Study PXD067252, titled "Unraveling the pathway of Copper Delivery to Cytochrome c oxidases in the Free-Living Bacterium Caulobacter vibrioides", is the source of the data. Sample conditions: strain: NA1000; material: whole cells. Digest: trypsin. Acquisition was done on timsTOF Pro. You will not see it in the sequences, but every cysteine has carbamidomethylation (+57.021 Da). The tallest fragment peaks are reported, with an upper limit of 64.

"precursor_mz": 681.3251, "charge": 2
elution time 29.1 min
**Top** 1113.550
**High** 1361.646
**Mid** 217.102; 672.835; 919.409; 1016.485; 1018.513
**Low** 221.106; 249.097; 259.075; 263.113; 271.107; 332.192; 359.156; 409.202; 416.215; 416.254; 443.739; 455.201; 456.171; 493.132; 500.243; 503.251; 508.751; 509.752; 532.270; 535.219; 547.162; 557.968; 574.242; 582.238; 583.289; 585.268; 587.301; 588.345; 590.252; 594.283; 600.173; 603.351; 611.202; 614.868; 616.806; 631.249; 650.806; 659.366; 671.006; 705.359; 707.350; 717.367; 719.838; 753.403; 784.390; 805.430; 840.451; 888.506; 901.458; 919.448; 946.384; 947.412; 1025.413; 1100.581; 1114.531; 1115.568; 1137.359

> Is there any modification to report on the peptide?
Yes. The peptide carries the following: cyclisation to pyroglutamate on the N-terminus.

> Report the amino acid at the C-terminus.
Arginine, written R.

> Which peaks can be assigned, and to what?
a2 = 221.106; b2 = 249.097; y3 = 416.254; y8-NH3++ = 500.243; y8++ = 508.751; b5 = 574.242; b10-H2O++ = 585.268; y10-H2O++ = 616.806; y5 = 659.366; y7 = 919.448; b8 = 946.384; y8 = 1016.485; y9 = 1113.550; p = 1361.646

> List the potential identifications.
- [Gln->pyro-Glu]-QHPPMEGWIQR 99%

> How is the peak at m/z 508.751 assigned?
m/z: 508.751 | Ion: y8++ | Description: the last 8 residues (PMEGWIQR), charge 2+

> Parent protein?
M28-family zinc peptidase (CCNA_03205, A0A0H3CE84), residues 238 to 248.

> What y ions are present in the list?
y3, y5, y7, y8 and y9.